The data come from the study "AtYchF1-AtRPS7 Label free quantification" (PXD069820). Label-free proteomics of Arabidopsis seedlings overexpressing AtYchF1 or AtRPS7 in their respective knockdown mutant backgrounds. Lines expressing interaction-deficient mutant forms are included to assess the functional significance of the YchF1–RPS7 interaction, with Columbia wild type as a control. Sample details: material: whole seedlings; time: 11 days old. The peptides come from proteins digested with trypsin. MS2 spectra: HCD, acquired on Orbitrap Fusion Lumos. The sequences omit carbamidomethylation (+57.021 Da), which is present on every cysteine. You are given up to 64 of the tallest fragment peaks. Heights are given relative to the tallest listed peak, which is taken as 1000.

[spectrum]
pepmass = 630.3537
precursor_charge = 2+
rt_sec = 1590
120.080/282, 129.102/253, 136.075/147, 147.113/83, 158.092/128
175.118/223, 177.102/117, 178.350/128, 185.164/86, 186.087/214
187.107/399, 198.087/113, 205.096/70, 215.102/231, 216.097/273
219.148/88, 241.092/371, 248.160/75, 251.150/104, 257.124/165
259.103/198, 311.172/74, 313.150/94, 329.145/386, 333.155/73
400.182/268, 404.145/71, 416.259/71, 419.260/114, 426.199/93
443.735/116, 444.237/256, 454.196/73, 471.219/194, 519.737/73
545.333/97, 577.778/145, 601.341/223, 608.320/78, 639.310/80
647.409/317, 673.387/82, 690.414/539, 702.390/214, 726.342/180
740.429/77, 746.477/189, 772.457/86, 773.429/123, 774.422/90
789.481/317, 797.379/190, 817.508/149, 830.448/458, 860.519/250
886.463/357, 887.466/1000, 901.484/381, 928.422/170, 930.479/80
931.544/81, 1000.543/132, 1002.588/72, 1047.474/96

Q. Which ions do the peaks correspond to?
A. 147.113 is y1 +K | 248.160 is y2 +T | 419.260 is y3 +K[Carbamyl] | 690.414 is y6 +GTI | 789.481 is y7 +V | 860.519 is y8 +A | 215.102 is b2 +DV | 329.145 is b3 +N | 400.182 is b4 +A | 471.219 is b5 +A | 129.102 is y1-18 | 673.387 is y6-17 | 772.457 is y7-17 | 454.196 is b5-17 | 187.107 is a2 | 257.124 is NAA internal

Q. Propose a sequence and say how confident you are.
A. DVNAAVGTIK[Carbamyl]TK
Confidence: 90%
Alternative assignments: none found

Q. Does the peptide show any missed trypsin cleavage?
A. It has none.

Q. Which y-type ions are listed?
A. y1, y2, y3, y6, y7 and y8.

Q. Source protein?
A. Tubulin alpha-2 chain (TUBA2, B9DGT7), residues 327 to 338 (other genes whose proteins hold it: 6).